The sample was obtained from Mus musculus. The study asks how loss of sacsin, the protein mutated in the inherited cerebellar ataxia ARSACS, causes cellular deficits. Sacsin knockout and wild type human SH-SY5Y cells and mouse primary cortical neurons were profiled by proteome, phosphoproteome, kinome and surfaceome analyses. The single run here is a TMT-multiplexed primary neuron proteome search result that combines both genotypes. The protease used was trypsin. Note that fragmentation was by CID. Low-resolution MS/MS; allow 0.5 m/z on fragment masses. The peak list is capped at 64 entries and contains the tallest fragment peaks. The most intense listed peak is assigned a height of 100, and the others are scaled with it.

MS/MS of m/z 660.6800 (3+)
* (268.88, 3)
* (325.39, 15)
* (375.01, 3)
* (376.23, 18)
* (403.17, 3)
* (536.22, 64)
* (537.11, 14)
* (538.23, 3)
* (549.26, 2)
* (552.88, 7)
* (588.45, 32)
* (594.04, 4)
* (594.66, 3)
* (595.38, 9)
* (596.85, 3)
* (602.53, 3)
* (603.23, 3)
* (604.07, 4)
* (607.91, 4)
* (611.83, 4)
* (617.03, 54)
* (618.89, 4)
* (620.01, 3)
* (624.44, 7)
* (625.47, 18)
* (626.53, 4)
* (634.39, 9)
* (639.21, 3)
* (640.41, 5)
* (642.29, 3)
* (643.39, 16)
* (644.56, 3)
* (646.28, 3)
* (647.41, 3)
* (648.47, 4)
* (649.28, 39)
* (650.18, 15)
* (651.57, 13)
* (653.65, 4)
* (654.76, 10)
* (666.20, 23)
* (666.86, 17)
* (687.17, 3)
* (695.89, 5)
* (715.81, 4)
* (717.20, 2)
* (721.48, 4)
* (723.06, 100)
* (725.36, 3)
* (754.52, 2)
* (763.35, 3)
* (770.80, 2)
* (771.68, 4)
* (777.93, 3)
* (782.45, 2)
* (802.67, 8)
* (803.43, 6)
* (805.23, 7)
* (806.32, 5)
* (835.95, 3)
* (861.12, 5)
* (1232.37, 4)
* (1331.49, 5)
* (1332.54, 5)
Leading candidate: (tmt)-WC(cam)WVDQAGVIC(cam)K(tmt) (99%)
PTMs: a TMT 6/10/11-plex tag on the N-terminus, carbamidomethylation on C2, carbamidomethylation on C11 and a TMT 6/10/11-plex tag on K12
Monoisotopic mass: 1979.0163 Da
Precursor mass error: +0.9 ppm
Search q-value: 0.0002
Protein: Phosphatidylinositide phosphatase SAC2 (Inpp5f, Q8CDA1)
Measured neutral mass: 1979.018 Da
Residues the ladder does not order: W1-Q6
Matched peaks: 376.23 y1 | 536.22 y2 | 649.28 y3 | 325.39 y3^2 | 403.17 y5^2 | 552.88 b6^2 | 588.45 b7^2 | 1232.37 b8 | 617.03 b8^2 | 1331.49 b9 | 666.20 b9^2 | 723.06 b10^2 | 802.67 b11^2 | 654.76 precursor-18^3 | 537.11 y2 M+1 | 650.18 y3 M+1 | 1332.54 b9 M+1